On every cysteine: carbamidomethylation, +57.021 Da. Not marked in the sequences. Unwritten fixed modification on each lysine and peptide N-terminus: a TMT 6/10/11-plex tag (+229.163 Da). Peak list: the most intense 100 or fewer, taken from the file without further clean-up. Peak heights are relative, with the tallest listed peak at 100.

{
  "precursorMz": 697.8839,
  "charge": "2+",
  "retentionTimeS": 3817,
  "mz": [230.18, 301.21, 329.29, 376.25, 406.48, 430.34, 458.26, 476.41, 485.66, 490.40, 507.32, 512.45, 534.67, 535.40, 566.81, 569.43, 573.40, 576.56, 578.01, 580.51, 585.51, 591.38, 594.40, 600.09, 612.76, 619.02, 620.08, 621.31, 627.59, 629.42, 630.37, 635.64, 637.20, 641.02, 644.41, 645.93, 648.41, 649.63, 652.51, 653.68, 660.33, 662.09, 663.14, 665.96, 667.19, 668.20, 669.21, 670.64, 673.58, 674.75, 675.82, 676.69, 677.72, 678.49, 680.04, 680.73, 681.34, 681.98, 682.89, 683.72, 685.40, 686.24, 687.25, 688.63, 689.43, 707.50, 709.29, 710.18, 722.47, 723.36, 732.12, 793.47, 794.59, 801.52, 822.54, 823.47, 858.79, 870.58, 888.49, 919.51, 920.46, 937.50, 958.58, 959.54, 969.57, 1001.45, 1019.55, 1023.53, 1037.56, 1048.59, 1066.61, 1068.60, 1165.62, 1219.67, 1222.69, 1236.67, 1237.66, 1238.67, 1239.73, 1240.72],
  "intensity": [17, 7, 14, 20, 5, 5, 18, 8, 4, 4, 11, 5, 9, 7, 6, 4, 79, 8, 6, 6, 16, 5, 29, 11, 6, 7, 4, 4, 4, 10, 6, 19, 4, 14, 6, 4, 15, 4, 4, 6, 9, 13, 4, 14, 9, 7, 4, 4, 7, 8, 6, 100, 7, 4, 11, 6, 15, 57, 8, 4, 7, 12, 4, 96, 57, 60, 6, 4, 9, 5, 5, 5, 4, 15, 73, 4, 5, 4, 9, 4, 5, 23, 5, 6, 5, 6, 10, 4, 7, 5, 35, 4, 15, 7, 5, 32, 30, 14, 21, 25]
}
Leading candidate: VEDDISMK [99%]
Monoisotopic mass: 1393.7529 Da; Precursor mass error: +0.3 ppm; Explained intensity: 39%; Cleavages seen: 7 of 7; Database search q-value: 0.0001; Source protein: Protein TASOR 2 (TASOR2, Q5VWN6); Protein positions: 169-176; Order not fixed by the main ion series: none
Peak assignments: y1 +K 376.25, y2 +M 507.32, y3 +S 594.40, y4 +I 707.50, y5 +D 822.54, y6 +D 937.50, y7 +E 1066.61, b1 +V 329.29, b2 +E 458.26, b3 +D 573.40, b5 +DI 801.52, b6 +S 888.49, b7 +M 1019.55, y2-NH3 490.40, y6-H2O 919.51, y7-H2O 1048.59, b6-H2O 870.58, b7-H2O 1001.45, a1 301.21, a2 430.34, p-H2O++ 688.63, y5 iso1 823.47

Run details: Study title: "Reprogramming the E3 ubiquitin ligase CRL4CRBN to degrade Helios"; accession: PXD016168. The origin of the sample is Homo sapiens. Sample details: run type: fraction series; strain: Jurkat; material: cells; health: T-cell acute lymphoblastic leukemia cell line; time: 4 hours; tmt channels: vehicle (DMSO) x3, ALV1 1 µM, ALV2 1 µM; fraction: 10. The sample was digested using trypsin. Precursors were fragmented using CID; instrument: Orbitrap Fusion Lumos. Fragment masses are of low resolution, good to about 0.5 m/z.